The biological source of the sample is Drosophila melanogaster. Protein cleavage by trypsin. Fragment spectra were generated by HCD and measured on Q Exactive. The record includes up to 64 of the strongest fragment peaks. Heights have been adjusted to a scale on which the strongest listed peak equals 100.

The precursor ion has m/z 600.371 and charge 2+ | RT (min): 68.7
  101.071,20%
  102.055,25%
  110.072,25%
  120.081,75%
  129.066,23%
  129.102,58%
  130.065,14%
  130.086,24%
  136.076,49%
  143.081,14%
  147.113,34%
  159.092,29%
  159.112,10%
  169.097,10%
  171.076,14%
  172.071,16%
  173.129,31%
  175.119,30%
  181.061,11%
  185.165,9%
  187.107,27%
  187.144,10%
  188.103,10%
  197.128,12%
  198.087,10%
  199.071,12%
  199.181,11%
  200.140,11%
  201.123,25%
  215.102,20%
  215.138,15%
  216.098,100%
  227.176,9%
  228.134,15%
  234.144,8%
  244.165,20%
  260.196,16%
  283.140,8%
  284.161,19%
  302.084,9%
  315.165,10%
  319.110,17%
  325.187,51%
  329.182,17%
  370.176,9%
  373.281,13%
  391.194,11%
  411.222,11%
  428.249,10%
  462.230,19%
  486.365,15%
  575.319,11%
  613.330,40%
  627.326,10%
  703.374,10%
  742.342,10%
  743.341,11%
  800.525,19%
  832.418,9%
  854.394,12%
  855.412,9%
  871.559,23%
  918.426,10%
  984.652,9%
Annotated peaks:
129.10 → y1-H2O
130.09 → y1-NH3
147.11 → y1
188.10 → a2
198.09 → b2-H2O
199.07 → b2-NH3
216.10 → b2
260.20 → y2
315.17 → internal NTV
329.18 → b3
373.28 → y3
428.25 → internal NTVL
486.37 → y4
800.53 → y7
871.56 → y8
984.65 → y9
Best candidate: TNLANTVLLLK
P(correct): 99%
Modifications: none; Formula: C54H98N14O16; Theoretical neutral mass: 1198.7285 Da; Share of listed intensity explained: 30%; Backbone bonds with an ion: 7 of 10; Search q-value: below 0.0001